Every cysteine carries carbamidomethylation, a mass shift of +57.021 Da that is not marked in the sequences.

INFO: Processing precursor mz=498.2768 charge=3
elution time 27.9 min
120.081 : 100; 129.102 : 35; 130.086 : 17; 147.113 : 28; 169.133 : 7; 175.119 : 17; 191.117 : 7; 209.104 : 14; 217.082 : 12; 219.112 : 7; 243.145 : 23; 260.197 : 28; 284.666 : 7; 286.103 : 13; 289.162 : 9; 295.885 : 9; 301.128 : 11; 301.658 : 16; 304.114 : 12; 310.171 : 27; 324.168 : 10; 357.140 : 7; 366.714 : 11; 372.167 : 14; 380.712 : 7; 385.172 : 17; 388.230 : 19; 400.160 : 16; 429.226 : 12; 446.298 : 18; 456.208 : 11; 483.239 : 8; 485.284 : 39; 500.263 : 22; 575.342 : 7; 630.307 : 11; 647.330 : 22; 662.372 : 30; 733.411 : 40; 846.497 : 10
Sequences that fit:
* KYHAFLASESVIK (0.99)
PTMs: none | Molecular formula: C70H109N17O19 | Mass error: +0.0 ppm | Source protein: Large ribosomal subunit protein uL1z (RPL10AA, Q8VZB9) | Order not fixed by the main ion series: K1-H3, S10-V11
Fragment ions: immonium F = 120.081; y1-H2O+ = 129.102; y1-NH3+ = 130.086; y1+ = 147.113; internal AF-CO = 191.117; internal HA = 209.104; internal SE = 217.082; internal AF = 219.112; y2+ = 260.197; internal SES-H2O = 286.103; internal YH = 301.128; internal SES = 304.114; b5++ = 324.168; internal YHA = 372.167; b6++ = 380.712; b3+ = 429.226; y4+ = 446.298; b4-NH3+ = 483.239; b4+ = 500.263; y5+ = 575.342; b5-NH3+ = 630.307; b5+ = 647.330; y6+ = 662.372; y7+ = 733.411; y8+ = 846.497

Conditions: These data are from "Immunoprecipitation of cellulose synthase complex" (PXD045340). The sample was prepared from Arabidopsis thaliana. The sample: material: seedlings; genotype: expressing LTi6b-GFP; treatment: control bait LTi6b-GFP; time: 10 days old; extract: GFP-Trap immunoprecipitation, on-bead trypsin digest. Protease used: trypsin. The instrument was Q Exactive, and the fragmentation method was HCD.